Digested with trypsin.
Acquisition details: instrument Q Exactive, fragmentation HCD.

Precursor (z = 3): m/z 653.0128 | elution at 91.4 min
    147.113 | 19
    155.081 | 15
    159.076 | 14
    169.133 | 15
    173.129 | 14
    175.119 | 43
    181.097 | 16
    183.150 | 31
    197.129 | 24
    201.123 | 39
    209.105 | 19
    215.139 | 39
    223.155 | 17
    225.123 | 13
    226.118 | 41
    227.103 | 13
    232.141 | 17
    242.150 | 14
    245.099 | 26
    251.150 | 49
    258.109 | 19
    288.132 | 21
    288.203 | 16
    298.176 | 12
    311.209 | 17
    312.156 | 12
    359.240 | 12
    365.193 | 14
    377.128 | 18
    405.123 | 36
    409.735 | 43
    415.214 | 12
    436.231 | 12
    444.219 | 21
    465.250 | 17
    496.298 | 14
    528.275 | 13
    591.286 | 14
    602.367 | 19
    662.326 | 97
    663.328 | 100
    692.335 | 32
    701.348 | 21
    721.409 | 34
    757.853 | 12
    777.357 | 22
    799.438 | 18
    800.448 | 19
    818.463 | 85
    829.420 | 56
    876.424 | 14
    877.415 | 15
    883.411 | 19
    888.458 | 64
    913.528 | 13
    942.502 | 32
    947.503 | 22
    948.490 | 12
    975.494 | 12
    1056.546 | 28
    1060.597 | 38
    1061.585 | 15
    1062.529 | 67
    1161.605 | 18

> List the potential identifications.
AGPLSLQEVDEPPQHALR [firm, 99%]

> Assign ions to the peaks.
175.119: y1
288.203: y2
359.240: y3
496.298: y4
721.409: y6
818.463: y7
409.735: y7++
947.503: y8
1062.529: y9
1161.605: y10
226.118: b3
465.250: y8-H2O++
298.176: int(PLS)

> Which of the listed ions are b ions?
b3.

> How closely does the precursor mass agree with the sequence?
The m/z calculates to 653.0094, so the error is +5.1 ppm.